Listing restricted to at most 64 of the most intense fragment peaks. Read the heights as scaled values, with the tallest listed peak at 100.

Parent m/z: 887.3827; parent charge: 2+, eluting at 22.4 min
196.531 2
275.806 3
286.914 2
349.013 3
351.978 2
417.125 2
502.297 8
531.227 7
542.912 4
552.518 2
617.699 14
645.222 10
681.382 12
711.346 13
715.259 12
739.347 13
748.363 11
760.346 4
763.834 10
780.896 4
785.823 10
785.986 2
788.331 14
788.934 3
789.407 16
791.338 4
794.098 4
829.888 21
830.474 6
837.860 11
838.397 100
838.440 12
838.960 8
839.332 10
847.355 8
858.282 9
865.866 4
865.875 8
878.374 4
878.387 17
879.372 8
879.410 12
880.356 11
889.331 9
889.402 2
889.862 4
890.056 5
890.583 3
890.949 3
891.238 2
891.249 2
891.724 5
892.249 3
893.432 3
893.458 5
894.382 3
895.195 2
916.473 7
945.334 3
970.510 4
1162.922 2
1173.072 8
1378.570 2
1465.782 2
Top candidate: T(+79.97)PGS(+79.97)RQASPTEVVER 0.45; or TPGS(+79.97)RQAS(+79.97)PTEVVER 0.40
The doubt is over which residue is modified.
Measured neutral mass: 1772.751 Da
Peak assignments, assuming the first:
* 502.297 = y4
* 739.347 = y13-H2O^2
* 748.363 = y13^2
* 838.397 = parent-H3PO4^2
* 847.355 = b8-H3PO4
* 858.282 = b7
* 878.374 = parent-H2O^2
* 916.473 = y8
* 945.334 = b8

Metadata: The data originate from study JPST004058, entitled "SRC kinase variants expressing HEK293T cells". Derived from Homo sapiens. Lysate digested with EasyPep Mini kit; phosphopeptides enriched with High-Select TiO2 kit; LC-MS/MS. Conditions of this sample: strain: HEK293T; material: cell lysate; extract: TiO2 phosphopeptide enrichment. Proteins were proteolysed with trypsin.